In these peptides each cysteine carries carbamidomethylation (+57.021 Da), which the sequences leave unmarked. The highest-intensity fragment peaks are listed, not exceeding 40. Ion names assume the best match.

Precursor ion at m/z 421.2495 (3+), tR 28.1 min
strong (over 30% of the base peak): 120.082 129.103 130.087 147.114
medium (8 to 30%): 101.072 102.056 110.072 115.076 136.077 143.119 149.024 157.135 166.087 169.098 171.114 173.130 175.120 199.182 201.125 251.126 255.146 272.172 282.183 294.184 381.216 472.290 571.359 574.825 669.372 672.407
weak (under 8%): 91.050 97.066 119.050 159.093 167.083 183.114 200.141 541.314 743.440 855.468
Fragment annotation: 101.072 (imm. Q); 120.082 (imm. F); 129.103 (y(1)-H2O); 130.087 (y(1)-NH3); 143.119 (a(2)); 147.114 (y(1)); 171.114 (b(2)); 294.184 (y(2)); 381.216 (y(3)); 541.314 (b(5)); 574.825 (y(10)++)
Call: LGDRVLQVSFK - 99%
PTMs: none
Molecular formula: C57H96N16O16
Theoretical neutral mass: 1260.7190 Da
Share of listed intensity explained: 51%
Backbone bonds with an ion: 6 of 10
Residues the ladder does not order: D3-V5, L6-V8

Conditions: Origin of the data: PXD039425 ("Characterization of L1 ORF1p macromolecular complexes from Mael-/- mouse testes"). Source species: Mus musculus. enzyme=trypsin. Precursors were fragmented using HCD; instrument: Q Exactive.